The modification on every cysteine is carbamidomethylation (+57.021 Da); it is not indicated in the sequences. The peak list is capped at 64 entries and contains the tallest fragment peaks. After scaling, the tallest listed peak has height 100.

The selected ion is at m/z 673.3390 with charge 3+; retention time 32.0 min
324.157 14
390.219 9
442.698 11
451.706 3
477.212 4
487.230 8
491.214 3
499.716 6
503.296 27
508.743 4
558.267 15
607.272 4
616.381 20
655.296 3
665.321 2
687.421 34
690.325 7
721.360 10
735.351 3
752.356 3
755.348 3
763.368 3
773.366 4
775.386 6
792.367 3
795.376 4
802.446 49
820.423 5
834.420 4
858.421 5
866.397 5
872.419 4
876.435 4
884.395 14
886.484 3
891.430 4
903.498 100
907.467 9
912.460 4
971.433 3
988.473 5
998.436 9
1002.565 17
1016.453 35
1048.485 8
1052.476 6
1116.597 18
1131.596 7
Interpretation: SHVYADQTNVTDAIIQSR
Certainty: 0.99
Alternative assignments: n/a
Modifications: none
Molecular formula: C85H136N26O31
Calculated mass: 2016.9865 Da
Mass error: +4.3 ppm
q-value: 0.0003
Neutral mass: 2016.995 Da
Order taken from the database: S1-Y4, D6-T8, Q16-R18
Explained peaks: y3+ 390.22, y4+ 503.30, y5+ 616.38, y6+ 687.42, y7+ 802.45, y8+ 903.50, y9+ 1002.57, y10+ 1116.60, b4+ 487.23, b5+ 558.27, b8++ 451.71, b9+ 1016.45, y8-NH3+ 886.48, b6-H2O+ 655.30, b8-H2O+ 884.40, b8-H2O++ 442.70, b9-H2O+ 998.44, b9-H2O++ 499.72

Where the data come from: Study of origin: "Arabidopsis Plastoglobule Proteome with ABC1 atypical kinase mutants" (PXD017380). The origin of the sample is Arabidopsis thaliana. Experimental condition: strain: Col-0; time: 2.5 weeks growth; medium: soil, 16 hour photoperiod. The proteins had been digested by trypsin. Measured on Q Exactive.